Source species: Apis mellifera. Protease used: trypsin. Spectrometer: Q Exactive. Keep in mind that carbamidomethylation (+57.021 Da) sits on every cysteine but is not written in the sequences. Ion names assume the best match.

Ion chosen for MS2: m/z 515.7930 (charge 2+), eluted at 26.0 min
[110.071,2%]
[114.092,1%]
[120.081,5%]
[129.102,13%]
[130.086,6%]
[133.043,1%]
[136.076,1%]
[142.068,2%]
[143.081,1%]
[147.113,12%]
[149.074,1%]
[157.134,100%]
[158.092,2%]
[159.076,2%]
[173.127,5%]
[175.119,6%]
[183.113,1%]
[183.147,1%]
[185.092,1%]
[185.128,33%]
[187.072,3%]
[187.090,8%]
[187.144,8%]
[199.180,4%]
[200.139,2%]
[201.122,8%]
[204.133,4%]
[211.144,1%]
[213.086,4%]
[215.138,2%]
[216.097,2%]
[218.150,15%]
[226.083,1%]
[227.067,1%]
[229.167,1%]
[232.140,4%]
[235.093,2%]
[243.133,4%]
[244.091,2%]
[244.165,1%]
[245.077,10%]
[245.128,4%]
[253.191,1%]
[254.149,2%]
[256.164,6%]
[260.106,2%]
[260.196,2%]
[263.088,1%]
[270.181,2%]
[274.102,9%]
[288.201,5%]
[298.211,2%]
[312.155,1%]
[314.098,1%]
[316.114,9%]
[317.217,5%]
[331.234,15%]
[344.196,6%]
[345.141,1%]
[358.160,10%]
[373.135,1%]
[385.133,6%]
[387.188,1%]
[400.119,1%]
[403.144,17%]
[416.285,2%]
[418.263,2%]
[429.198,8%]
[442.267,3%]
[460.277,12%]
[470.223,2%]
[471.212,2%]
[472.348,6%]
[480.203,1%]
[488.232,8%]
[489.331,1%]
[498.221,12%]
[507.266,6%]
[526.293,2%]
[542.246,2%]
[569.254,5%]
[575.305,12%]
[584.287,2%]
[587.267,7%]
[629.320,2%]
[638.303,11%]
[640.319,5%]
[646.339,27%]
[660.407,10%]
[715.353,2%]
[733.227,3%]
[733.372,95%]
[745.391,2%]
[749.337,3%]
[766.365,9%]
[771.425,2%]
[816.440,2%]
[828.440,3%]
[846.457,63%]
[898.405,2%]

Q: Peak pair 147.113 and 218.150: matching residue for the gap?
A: The residue matching the gap of 71.037 is alanine (A), residue mass 71.037.

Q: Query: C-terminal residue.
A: Lysine, written K.

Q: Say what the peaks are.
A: 147.113 = y1+ +K | 218.150 = y2+ +A | 331.234 = y3+ +L | 460.277 = y4+ +E | 575.305 = y5+ +D | 646.339 = y6+ +A | 733.372 = y7+ +S | 846.457 = y8+ +I | 185.128 = b2+ +AI | 298.211 = b3+ +I | 129.102 = y1-H2O+ | 130.086 = y1-NH3+ | 200.139 = y2-H2O+ | 201.122 = y2-NH3+ | 442.267 = y4-H2O+ | 629.320 = y6-NH3+ | 828.440 = y8-H2O+ | 157.134 = a2+ | 159.076 = int(SA) | 187.072 = int(AD) | 215.138 = int(EL-CO) | 227.067 = int(DE-H2O) | 243.133 = int(EL) | 245.077 = int(DE) | 274.102 = int(SAD) | 316.114 = int(ADE) | 358.160 = int(DEL) | 387.188 = int(ISAD) | 403.144 = int(SADE) | 429.198 = int(ADEL)

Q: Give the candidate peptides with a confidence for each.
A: AIISADELAK [0.99]
Another precursor seems to contribute: NEEPFVIGK, charge 2, m/z 516.77; its peaks: 204.133 = y2+ | 244.091 = b2+ | 317.217 = y3+ | 373.135 = b3+ | 416.285 = y4+ | 660.407 = y6+